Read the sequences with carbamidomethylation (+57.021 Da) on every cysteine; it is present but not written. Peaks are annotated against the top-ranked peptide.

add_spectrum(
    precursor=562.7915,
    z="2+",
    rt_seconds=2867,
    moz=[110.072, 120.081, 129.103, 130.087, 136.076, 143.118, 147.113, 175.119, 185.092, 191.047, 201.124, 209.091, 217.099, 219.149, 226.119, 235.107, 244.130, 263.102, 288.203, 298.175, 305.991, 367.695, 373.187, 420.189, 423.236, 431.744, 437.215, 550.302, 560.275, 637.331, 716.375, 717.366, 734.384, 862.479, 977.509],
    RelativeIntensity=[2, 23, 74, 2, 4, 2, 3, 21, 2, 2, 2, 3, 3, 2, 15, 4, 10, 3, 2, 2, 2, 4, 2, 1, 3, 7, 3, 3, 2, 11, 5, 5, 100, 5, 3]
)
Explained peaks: 120.081 is imm. F, 175.119 is y1, 185.092 is internal PS, 201.124 is internal SI, 235.107 is a2, 244.130 is internal DK, 263.102 is b2, 298.175 is internal PSI, 367.695 is y6++, 373.187 is b3-H2O, 420.189 is y3-NH3, 431.744 is y7++, 437.215 is y3, 550.302 is y4, 560.275 is internal PSIFD, 637.331 is y5, 716.375 is y6-H2O, 734.384 is y6, 862.479 is y7, 977.509 is y8
Rank 1: FDKPSIFDR
Confidence: very high
Mods: none; Chemical formula: C52H77N13O15; Monoisotopic mass: 1123.5662 Da; Protein: MORN repeat-containing protein (CD630_14420, Q18BW3); Protein positions: 251-259; Precursor neutral mass: 1123.568 Da; Residues the ladder does not order: F7-D8

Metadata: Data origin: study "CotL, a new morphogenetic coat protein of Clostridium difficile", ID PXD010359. The sample was prepared from Clostridioides difficile 630. Recorded for this sample: strain: 630; material: spores; extract: total spore proteins, urea 8 M. Protease used: trypsin. Mass spectrometer Q Exactive HF, fragmentation HCD.